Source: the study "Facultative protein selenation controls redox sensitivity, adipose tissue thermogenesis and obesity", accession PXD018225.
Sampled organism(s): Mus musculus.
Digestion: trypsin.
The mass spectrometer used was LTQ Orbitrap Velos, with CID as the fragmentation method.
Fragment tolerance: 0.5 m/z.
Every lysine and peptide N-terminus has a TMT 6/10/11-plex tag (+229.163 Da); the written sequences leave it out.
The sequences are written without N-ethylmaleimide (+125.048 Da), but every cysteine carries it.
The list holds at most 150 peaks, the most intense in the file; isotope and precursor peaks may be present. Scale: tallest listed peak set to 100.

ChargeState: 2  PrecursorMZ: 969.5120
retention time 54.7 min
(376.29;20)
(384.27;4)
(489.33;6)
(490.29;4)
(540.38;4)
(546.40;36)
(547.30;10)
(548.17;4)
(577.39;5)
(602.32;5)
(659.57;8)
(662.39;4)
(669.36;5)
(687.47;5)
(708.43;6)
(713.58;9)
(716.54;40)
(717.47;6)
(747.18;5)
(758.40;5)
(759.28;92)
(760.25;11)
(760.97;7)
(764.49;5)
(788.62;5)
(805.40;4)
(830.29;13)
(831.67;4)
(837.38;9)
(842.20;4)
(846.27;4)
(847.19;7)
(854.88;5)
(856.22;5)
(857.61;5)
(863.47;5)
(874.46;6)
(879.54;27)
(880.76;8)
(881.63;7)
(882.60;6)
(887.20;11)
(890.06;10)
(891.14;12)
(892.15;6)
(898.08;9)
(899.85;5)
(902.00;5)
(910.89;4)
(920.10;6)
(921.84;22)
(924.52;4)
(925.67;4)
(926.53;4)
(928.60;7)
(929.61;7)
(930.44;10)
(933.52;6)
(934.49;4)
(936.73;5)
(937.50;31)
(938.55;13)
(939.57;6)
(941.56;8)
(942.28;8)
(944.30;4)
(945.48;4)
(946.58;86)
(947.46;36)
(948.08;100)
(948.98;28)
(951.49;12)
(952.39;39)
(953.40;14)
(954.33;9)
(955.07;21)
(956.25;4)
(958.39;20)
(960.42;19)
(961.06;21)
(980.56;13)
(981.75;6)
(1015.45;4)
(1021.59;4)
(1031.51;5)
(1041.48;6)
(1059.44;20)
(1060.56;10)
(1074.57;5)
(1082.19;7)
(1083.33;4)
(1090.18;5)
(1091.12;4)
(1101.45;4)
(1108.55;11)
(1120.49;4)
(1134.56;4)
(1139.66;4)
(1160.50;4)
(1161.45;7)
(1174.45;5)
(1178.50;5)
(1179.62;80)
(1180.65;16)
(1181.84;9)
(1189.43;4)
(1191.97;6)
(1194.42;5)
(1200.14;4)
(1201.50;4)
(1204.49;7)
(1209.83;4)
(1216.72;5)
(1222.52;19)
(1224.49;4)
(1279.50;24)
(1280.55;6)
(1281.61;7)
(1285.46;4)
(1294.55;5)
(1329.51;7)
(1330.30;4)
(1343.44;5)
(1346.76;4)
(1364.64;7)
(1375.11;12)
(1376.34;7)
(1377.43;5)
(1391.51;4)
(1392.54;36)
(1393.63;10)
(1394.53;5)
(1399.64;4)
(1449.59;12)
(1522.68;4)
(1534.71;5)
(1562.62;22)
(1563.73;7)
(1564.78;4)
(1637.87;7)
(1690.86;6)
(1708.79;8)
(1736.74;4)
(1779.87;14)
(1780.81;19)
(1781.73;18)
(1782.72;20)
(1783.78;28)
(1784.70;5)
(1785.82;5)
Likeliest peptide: AS(fo)CDAQTYGIGLK (confidence 90%)
Modified residues: formylation on S2; Explained intensity: 38%; Cleavages seen: 11 of 12; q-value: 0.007; Protein match: Electron transfer flavoprotein-ubiquinone oxidoreductase, mitochondrial (Etfdh, Q921G7); Taxon: Mus musculus; Residues whose order the peaks leave open: C3-D4
Fragment assignments:
m/z 376.29: y1
m/z 489.33: y2
m/z 546.40: y3
m/z 547.30: y3 isotope
m/z 659.57: y4
m/z 716.54: y5
m/z 717.47: y5 isotope
m/z 759.28: b4
m/z 760.25: b4 isotope
m/z 830.29: b5
m/z 879.54: y6
m/z 930.44: a6
m/z 958.39: b6
m/z 960.42: p-H2O++
m/z 980.56: y7
m/z 981.75: y7 isotope
m/z 1041.48: b7-H2O
m/z 1059.44: b7
m/z 1060.56: b7 isotope
m/z 1108.55: y8
m/z 1179.62: y9
m/z 1180.65: y9 isotope
m/z 1204.49: b8-H2O
m/z 1222.52: b8
m/z 1279.50: b9
m/z 1280.55: b9 isotope
m/z 1364.64: a10
m/z 1392.54: b10
m/z 1393.63: b10 isotope
m/z 1449.59: b11
m/z 1522.68: y11
m/z 1534.71: a12
m/z 1562.62: b12
m/z 1563.73: b12 isotope
m/z 1637.87: y12